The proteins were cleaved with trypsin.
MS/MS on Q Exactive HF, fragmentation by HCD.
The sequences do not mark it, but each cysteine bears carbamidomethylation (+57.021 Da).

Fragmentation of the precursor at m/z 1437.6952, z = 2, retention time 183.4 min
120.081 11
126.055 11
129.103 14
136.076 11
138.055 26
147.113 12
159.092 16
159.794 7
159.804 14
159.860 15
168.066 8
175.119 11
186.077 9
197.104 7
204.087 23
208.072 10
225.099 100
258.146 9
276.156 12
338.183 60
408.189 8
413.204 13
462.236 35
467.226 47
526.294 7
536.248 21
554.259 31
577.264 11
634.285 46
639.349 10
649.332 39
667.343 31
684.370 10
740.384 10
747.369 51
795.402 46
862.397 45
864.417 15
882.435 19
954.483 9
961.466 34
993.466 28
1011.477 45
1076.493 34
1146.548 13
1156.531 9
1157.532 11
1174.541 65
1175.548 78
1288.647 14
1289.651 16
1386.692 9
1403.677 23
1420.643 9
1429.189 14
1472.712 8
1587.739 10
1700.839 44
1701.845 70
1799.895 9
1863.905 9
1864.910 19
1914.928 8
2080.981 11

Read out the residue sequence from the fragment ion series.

Given a precursor m/z of 1437.6952 and a charge of 2+, the neutral mass equals 2873.376 Da.

Reading from the C-terminal end, the y series starts at water plus a proton (19.018):
y1 147.113: +128.095 = K
y2 276.156: +129.043 = E
y3 462.236: +186.080 = W
y4 577.264: +115.028 = D
y5 634.285: +57.021 = G
y6 747.369: +113.084 = L/I
y7 862.397: +115.028 = D
y8 961.466: +99.069 = V
y9 1076.493: +115.027 = D
y11 1288.647: +212.154 = perhaps L/I + V (order unknown)
y12 1403.677: +115.030 = D
y? 1700.839: +297.162 = a stretch that the mass alone does not identify
y? 1863.905: +163.066 = Y
Remaining mass between the last y ion and MH+: 1010.48 = a stretch that the mass alone does not identify

From the N-terminus, the b series, with one proton (1.007) as its origin:
b2 225.099: +224.092 = perhaps H + S (order unknown)
b3 338.183: +113.084 = L/I
b4 467.226: +129.043 = E
b5 554.259: +87.033 = S
b6 667.343: +113.084 = L/I
b7 795.402: +128.059 = Q
b8 882.435: +87.033 = S
b9 1011.477: +129.042 = E
b10 1174.541: +163.064 = Y

The steps fix (224.092 Da)LESLQSEY(297.162 Da)D(212.154 Da)DVDLGDWEK, where a mass stands for residues that they leave open. Leu and Ile weigh the same, so both are written L.

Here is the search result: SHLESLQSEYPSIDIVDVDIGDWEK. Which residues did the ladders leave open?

The gap of 224.092 is SH, calculated 224.091.
The gap of 297.162 is PSI, calculated 297.169.
The gap of 212.154 is IV, calculated 212.152.
The whole peptide comes to 2873.361 Da, against 2873.376 measured.

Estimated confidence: 99%
Peaks accounted for:
mz,ion
129.10,y1-H2O
136.08,Y immonium
147.11,y1
159.09,W immonium
197.10,a2
225.10,b2
258.15,y2-H2O
276.16,y2
338.18,b3
413.20,PSID internal
462.24,y3
467.23,b4
536.25,b5-H2O
554.26,b5
577.26,y4
634.29,y5
639.35,a6
649.33,b6-H2O
667.34,b6
747.37,y6
795.40,b7
862.40,y7
864.42,b8-H2O
882.44,b8
961.47,y8
993.47,b9-H2O
1011.48,b9
1076.49,y9
1146.55,a10
1156.53,b10-H2O
1157.53,b10-H2O isotope
1174.54,b10
1175.55,b10 isotope
1288.65,y11
1289.65,y11 isotope
1403.68,y12
1429.19,parent-NH3^2
1700.84,y15
1701.85,y15 isotope
1863.91,y16
1864.91,y16 isotope